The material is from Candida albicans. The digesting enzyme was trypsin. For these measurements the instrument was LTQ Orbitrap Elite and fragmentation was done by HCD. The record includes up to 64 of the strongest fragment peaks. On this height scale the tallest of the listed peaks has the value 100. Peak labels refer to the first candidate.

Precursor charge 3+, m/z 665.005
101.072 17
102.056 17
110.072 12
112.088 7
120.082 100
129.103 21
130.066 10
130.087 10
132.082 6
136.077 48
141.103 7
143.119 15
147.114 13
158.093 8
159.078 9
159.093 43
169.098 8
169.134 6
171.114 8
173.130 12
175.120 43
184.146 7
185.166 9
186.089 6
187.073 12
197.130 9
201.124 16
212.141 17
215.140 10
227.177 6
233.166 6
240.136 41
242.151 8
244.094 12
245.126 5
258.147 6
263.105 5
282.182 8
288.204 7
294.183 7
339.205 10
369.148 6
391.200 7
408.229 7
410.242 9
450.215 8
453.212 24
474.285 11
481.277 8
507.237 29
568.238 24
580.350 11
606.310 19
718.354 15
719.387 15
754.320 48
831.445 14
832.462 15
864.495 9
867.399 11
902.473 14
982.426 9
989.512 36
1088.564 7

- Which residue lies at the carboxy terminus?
  Arginine (R).

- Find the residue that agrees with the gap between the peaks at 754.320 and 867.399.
  Observed 113.079, residue mass 113.084, matched to leucine or isoleucine (L/I).

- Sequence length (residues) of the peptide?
  A total of 17 residues.

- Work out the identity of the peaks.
  175.120 [y1] | 453.212 [y3] | 568.238 [y4] | 754.320 [y5] | 867.399 [y6] | 982.426 [y7] | 197.130 [b2] | 580.350 [b6] | 864.495 [b9] | 158.093 [y1-NH3] | 369.148 [y5-NH3^2+] | 169.134 [a2] | 141.103 [internal PA-CO] | 143.119 [internal LG-CO] | 169.098 [internal PA] | 171.114 [internal LG] | 242.151 [internal LQ] | 263.105 [internal FD] | 282.182 [internal PAL] | 410.242 [internal PALQ] | 481.277 [internal PALQA] | 101.072 [Imm-Q] | 112.088 [Imm-R-NH3] | 120.082 [Imm-F] | 136.077 [Imm-Y] | 159.093 [Imm-W]

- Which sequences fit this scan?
  VPALQALGNFDIWDYDR (0.98)
Likely interfering peptide: DAGLSTSDVSEVILVGGMSR [z=3] - 187.073 [b2] | 244.094 [b3] | 450.215 [y4] | 507.237 [y5] | 606.310 [y6] | 719.387 [y7]